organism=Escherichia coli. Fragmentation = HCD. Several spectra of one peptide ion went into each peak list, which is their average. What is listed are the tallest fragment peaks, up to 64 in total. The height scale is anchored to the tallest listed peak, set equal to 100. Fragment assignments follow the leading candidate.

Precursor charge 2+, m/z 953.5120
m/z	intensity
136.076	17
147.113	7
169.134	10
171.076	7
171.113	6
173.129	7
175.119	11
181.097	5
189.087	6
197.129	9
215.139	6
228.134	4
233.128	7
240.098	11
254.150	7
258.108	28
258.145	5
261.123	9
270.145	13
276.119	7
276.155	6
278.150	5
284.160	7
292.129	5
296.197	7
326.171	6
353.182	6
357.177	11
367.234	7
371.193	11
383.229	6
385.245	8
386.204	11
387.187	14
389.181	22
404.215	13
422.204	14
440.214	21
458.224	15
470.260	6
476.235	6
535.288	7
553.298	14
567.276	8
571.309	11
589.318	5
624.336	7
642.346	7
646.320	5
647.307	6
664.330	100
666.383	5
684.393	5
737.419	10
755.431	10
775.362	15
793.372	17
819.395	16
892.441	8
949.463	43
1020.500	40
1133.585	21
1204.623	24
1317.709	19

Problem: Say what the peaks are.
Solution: 147.113 -> y1 +K | 276.155 -> y2 +E | 404.215 -> y3 +Q | 567.276 -> y4 +Y | 664.330 -> y5 +P | 793.372 -> y6 +E | 892.441 -> y7 +V | 949.463 -> y8 +G | 1020.500 -> y9 +A | 1133.585 -> y10 +I | 1204.623 -> y11 +A | 1317.709 -> y12 +L | 189.087 -> b2 +TS | 276.119 -> b3 +S | 476.235 -> b5 +LS | 589.318 -> b6 +I | 258.145 -> y2-H2O | 386.204 -> y3-H2O | 387.187 -> y3-NH3 | 646.320 -> y5-H2O | 647.307 -> y5-NH3 | 775.362 -> y6-H2O | 171.076 -> b2-H2O | 258.108 -> b3-H2O | 371.193 -> b4-H2O | 458.224 -> b5-H2O | 571.309 -> b6-H2O | 684.393 -> b7-H2O | 755.431 -> b8-H2O | 228.134 -> int(AGV) | 233.128 -> int(PY-CO) | 261.123 -> int(PY) | 292.129 -> int(YQ) | 326.171 -> int(VEP) | 357.177 -> int(AGVE) | 385.245 -> int(SILA) | 389.181 -> int(PYQ) | 136.076 -> immonium Y

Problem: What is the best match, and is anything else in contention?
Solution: TSSLSILAIAGVEPYQEK, almost certain

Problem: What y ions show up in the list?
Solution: y1, y2, y3, y4, y5, y6, y7, y8, y9, y10, y11 and y12.

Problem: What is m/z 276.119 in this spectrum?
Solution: The ion b3 accounts for m/z 276.119: the first 3 residues (TSS), charge 1+.